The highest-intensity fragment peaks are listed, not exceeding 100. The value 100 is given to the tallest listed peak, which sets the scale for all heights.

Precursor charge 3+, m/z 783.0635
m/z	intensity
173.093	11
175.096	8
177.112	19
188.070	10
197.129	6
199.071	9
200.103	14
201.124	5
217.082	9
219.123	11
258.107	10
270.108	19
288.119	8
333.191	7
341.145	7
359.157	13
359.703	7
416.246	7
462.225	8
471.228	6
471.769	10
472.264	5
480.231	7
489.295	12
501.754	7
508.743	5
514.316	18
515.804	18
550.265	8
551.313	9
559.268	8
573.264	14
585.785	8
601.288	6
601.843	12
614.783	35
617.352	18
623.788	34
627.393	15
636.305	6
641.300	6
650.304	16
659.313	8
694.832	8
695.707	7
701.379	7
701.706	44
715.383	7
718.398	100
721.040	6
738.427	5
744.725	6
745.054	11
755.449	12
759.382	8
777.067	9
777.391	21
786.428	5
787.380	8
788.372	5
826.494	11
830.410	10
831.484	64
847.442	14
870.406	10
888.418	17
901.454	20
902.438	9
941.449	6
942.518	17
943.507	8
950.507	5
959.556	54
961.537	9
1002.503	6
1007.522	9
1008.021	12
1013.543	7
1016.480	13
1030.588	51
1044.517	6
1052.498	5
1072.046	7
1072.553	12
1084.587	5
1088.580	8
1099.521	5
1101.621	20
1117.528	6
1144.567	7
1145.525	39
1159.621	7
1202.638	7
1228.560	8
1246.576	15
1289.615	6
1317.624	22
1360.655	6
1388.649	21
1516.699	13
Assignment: EDLRSWTAADTAAQITQRKW
Probability correct: 99%
PTMs: none
Chemical formula: C102H159N31O33
Monoisotopic mass: 2346.1717 Da
Precursor error: -1.3 ppm
Bond coverage: 15 of 19
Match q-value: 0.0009
From protein: HLA class I histocompatibility antigen, B alpha chain (HLA-B, P01889)
Protein positions: 152-171
Observed mass: 2346.169 Da
Interpreted peaks:
  333.191 y2 +KW
  489.295 y3 +R
  617.352 y4 +Q
  718.398 y5 +T
  359.703 y5++
  831.484 y6 +I
  416.246 y6++
  959.556 y7 +Q
  1030.588 y8 +A
  515.804 y8++
  1101.621 y9 +A
  551.313 y9++
  601.843 y10++ +T
  701.706 y18+++
  601.288 b5
  787.380 b6 +W
  888.418 b7 +T
  480.231 b8++ +A
  1145.525 b10 +AD
  573.264 b10++
  1246.576 b11 +T
  623.788 b11++
  1317.624 b12 +A
  659.313 b12++
  1388.649 b13 +A
  694.832 b13++
  1516.699 b14 +Q
  1072.046 b19++
  472.264 y3-NH3
  701.379 y5-NH3
  942.518 y7-NH3
  471.769 y7-NH3++
  1013.543 y8-NH3
  1084.587 y9-NH3
  870.406 b7-H2O
  941.449 b8-H2O
  471.228 b8-H2O++
  1228.560 b11-H2O
  614.783 b11-H2O++
  650.304 b12-H2O++
  217.082 a2
  759.382 a6
  1117.528 a10
  1289.615 a12
  1360.655 a13
  777.067 precursor-H2O+++
  777.391 precursor-NH3+++
  173.093 internal-TA
  200.103 internal-AQ
  258.107 internal-AAD
  270.108 internal-ADT-H2O
  288.119 internal-ADT
  359.157 internal-TAAD
  1072.553 b19++ isotope

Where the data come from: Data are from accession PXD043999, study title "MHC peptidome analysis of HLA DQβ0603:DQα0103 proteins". Sample: Homo sapiens. Experimental condition: material: EBV-transformed B cell line, HLA-DQ peptidome. Protease: none. Instrument used: Q Exactive. Fragmentation used: HCD.